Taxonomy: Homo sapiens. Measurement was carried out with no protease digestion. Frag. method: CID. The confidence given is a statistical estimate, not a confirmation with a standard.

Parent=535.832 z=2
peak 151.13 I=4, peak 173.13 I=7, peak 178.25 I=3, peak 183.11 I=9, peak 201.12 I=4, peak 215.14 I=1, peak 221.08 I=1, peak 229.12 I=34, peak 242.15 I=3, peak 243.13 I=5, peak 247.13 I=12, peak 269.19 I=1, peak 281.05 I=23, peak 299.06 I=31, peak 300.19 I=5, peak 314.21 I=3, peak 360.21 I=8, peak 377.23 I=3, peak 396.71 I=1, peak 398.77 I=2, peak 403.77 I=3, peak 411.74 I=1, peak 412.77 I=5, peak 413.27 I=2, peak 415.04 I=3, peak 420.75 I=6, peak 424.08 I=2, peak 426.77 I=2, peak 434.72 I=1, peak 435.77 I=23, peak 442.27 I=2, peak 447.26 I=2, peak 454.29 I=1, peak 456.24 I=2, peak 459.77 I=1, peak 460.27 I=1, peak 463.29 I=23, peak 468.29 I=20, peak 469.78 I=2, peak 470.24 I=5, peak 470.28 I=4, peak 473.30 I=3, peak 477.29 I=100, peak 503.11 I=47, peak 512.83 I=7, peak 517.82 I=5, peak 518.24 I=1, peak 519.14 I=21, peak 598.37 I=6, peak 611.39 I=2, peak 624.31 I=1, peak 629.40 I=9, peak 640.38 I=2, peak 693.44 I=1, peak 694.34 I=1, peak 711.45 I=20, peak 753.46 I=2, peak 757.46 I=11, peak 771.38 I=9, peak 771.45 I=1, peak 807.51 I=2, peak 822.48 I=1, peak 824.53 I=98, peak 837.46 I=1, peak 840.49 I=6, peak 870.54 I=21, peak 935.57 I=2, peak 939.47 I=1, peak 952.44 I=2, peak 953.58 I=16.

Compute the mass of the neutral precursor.
It is 1069.649 Da, since (m/z − 1.00728) × 2 gives that value.

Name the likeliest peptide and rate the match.
#1 SIIQRLLEV (confident)

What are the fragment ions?
247.13 y2, 360.21 y3, 473.30 y4, 629.40 y5, 757.46 y6, 870.54 y7, 435.77 y7++, 201.12 b2, 314.21 b3, 442.27 b4, 598.37 b5, 711.45 b6, 824.53 b7, 412.77 b7++, 953.58 b8, 477.29 b8++, 229.12 y2-H2O, 611.39 y5-H2O, 426.77 y7-H2O++, 183.11 b2-H2O, 693.44 b6-H2O, 807.51 b7-NH3, 403.77 b7-H2O++, 935.57 b8-H2O, 468.29 b8-H2O++, 173.13 a2, 215.14 LE-CO internal, 242.15 IQ internal, 243.13 LE internal

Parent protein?
Serine/threonine-protein phosphatase PP1-gamma catalytic subunit (PPP1CC, P36873), residues 11 to 19.